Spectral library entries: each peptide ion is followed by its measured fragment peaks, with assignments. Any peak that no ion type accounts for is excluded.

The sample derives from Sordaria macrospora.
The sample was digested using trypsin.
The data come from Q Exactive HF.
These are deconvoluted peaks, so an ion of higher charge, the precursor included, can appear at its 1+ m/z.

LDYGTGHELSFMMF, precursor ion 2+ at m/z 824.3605
120.08, 100 "imm. F"
136.08, 33 "imm. Y"
166.09, 46 "y1"
201.12, 10 "a2"
229.12, 18 "b2"
235.09, 20 "int(MM-CO)"
263.09, 16 "int(MM)"
279.12, 9 "y2-H2O"
297.13, 75 "y2"
324.13, 5 "int(GHE)"
366.15, 9 "int(SFM)"
716.34, 11 "a7"
744.33, 21 "b7"
845.37, 17 "a8"
855.36, 9 "b8-H2O"
873.38, 54 "b8"
968.45, 6 "b9-H2O"
986.46, 38 "b9"
1055.48, 49 "b10-H2O"
1073.49, 40 "b10"
1192.57, 10 "a11"
1202.55, 63 "b11-H2O"
1220.56, 71 "b11"
1323.60, 5 "a12"
1333.58, 5 "b12-H2O"
1351.60, 58 "b12"
Confidence: very strong

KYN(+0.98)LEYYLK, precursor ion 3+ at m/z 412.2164
86.10, 51 "imm. L/I"
101.11, 4 "a1"
102.06, 37 "imm. E"
129.10, 38 "y1-H2O"
130.09, 20 "y1-NH3"
136.08, 100 "imm. Y"
147.11, 39 "y1"
201.12, 8 "int(N(+0.98)L-CO)"
212.14, 2 "y3^2"
229.12, 2 "int(N(+0.98)L)"
242.19, 6 "y2-H2O"
260.20, 41 "y2"
265.12, 5 "int(EY-CO)"
274.15, 6 "b2-H2O"
292.16, 7 "b2"
293.11, 7 "int(EY)"
299.14, 21 "int(YY-CO)"
327.13, 18 "int(YY)"
358.16, 2 "int(N(+0.98)LE)"
379.20, 2 "a3"
389.18, 13 "b3-H2O"
390.17, 4 "b3-NH3"
407.19, 37 "b3"
423.26, 29 "y3"
438.17, 6 "int(EYY-H2O)"
456.18, 3 "int(EYY)"
492.28, 5 "a4"
502.26, 9 "b4-H2O"
520.28, 20 "b4"
586.33, 30 "y4"
649.32, 3 "b5"
697.36, 11 "y5-H2O"
715.37, 8 "y5"
Confidence: very strong

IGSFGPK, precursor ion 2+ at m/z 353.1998
70.07, 8 "imm. P"
84.08, 9 "imm. K-NH3"
86.10, 100 "imm. L/I"
120.08, 30 "imm. F"
129.10, 6 "y1-H2O"
130.09, 1 "y1-NH3"
143.12, 7 "a2"
147.11, 5 "y1"
171.11, 5 "b2"
217.10, 6 "int(SF-H2O)"
226.15, 3 "y2-H2O"
235.11, 6 "int(SF)"
244.17, 8 "y2"
301.19, 8 "y3"
448.26, 3 "y4"
535.29, 5 "y5"
574.30, 3 "y6-H2O"
592.31, 46 "y6"
Confidence: very strong

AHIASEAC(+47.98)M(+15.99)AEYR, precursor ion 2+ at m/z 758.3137
110.07, 4 "imm. H"
158.09, 2 "y1-NH3"
175.12, 33 "y1"
181.11, 9 "a2"
209.10, 70 "b2"
251.15, 2 "int(HI)"
304.18, 3 "b3-H2O"
321.16, 3 "y2-NH3"
322.19, 42 "b3"
338.18, 100 "y2"
365.23, 1 "a4"
393.23, 14 "b4"
449.21, 3 "y3-H2O"
462.25, 3 "b5-H2O"
467.23, 36 "y3"
480.26, 4 "b5"
520.25, 5 "y4-H2O"
538.26, 68 "y4"
591.29, 4 "b6-H2O"
609.30, 7 "b6"
621.30, 14 "y5-CH4SO"
652.34, 2 "a7"
662.32, 3 "b7-H2O"
667.29, 2 "y5-H2O"
680.34, 18 "b7"
685.30, 24 "y5"
836.29, 5 "y6"
1123.41, 2 "y9"
Confidence: strong